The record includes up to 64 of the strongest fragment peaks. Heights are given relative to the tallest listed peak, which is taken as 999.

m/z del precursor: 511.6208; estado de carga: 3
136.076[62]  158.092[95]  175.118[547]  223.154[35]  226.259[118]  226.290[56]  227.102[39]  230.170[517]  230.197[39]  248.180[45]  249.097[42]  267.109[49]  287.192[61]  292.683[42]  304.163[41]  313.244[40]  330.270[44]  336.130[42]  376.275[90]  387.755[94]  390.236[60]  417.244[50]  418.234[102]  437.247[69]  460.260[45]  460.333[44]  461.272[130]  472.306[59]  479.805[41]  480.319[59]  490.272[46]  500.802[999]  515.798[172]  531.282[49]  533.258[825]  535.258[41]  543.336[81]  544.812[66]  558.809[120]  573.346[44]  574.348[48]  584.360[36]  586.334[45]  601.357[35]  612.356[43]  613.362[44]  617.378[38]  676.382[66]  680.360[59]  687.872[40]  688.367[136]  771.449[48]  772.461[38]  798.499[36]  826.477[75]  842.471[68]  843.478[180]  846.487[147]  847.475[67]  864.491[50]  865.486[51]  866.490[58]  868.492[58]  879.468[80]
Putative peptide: (+229.16)-GMDPEK(+229.16)LER
Confidence in the match: confident
Competing matches: none
Chemical formula: C60[13C]8H115N15[15N]2O20S | Precursor mass error: -1.8 ppm | Explained intensity: 53% | Cleavages seen: 7 of 8 | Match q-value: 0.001 | From protein: Protein CLEC16A (CLEC16A, Q2KHT3) | Organism: Homo sapiens
Annotated peaks:
mz,ion
158.092,y1-NH3
175.118,y1
227.102,int. PE
230.170,whole tag
287.192,b1
304.163,y2
387.755,y4^2
390.236,a2
417.244,y3
418.234,b2
500.802,y6^2
533.258,b3
558.809,b6^2
584.360,int. PEK(+229.16)

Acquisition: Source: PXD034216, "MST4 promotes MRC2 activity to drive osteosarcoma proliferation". The sample was prepared from Homo sapiens. Sample details: strain: SaOS-2; material: osteosarcoma cells; tmt mix: MST4 overexpression and empty vector control, three replicates each. The digesting enzyme was trypsin. Tandem mass spectra were obtained on Orbitrap Fusion by means of HCD fragmentation.